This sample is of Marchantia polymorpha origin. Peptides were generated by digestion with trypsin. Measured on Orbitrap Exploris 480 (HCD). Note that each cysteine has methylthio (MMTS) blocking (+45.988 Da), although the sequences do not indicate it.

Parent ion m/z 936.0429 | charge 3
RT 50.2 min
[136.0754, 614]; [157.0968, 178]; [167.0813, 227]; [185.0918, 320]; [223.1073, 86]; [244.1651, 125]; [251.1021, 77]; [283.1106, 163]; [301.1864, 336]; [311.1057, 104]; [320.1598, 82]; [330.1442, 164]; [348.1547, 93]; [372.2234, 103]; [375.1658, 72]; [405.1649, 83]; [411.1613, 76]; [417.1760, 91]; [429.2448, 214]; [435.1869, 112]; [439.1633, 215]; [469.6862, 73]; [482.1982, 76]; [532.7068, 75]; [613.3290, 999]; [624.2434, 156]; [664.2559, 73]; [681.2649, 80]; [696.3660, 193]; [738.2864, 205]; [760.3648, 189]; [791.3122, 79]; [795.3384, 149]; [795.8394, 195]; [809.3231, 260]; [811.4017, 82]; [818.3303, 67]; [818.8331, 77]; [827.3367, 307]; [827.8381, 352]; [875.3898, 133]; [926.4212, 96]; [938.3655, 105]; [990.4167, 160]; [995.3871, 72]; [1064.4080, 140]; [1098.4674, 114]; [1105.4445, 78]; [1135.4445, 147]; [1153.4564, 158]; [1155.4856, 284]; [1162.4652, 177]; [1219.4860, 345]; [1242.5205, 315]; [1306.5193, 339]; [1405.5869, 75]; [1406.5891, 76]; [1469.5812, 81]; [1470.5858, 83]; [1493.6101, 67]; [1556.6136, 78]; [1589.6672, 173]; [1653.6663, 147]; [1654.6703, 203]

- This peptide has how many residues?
  A total of 30 residues.

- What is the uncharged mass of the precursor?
  Take the m/z, subtract 1.00728, multiply what remains by 3, and you get 2805.107 Da.

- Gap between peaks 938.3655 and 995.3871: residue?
  Measured gap 57.0216 versus residue mass 57.0215: a match to glycine (G).

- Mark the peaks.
  244.1651	y2 +PK
301.1864	y3 +G
372.2234	y4 +A
429.2448	y5 +G
613.3290	y7 +PS
760.3648	y8 +M(+15.99)
875.3898	y9 +D
990.4167	y10 +D
1105.4445	y11 +D
1162.4652	y12 +G
1219.4860	y13 +G
1306.5193	y14 +S
1469.5812	y15 +Y
1556.6136	y16 +S
1653.6663	y17 +P
827.3367	y17(2+)
311.1057	b2 +M(+15.99)Y
439.1633	b3 +Q
624.2434	b6 +GGA
681.2649	b7 +G
738.2864	b8 +G
809.3231	b9 +A
938.3655	b10 +E
995.3871	b11 +G
1153.4564	b13 +SA
696.3660	y8-CH4SO
926.4212	y10-CH4SO
1098.4674	y12-CH4SO
1155.4856	y13-CH4SO
1242.5205	y14-CH4SO
1405.5869	y15-CH4SO
1589.6672	y17-CH4SO
795.3384	y17-CH4SO(2+)
818.3303	y17-H2O(2+)
375.1658	b3-CH4SO
791.3122	b9-H2O
1064.4080	b12-H2O
1135.4445	b13-H2O
283.1106	a2
157.0968	int. PS-CO
167.0813	int. PS-H2O
185.0918	int. PS
223.1073	int. SY-CO
251.1021	int. SY
330.1442	int. PSY-H2O
348.1547	int. PSY
435.1869	int. PSYS
136.0754	imm(Y)
795.8394	y17-CH4SO(2+) isotope
818.8331	y17-H2O(2+) isotope
827.8381	y17(2+) isotope
1406.5891	y15-CH4SO isotope
1470.5858	y15 isotope
1654.6703	y17 isotope

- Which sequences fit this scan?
  M(+15.99)YQGGAGGAEGSAPSYSGGDDDM(+15.99)PSGAGPK (confidence 99%)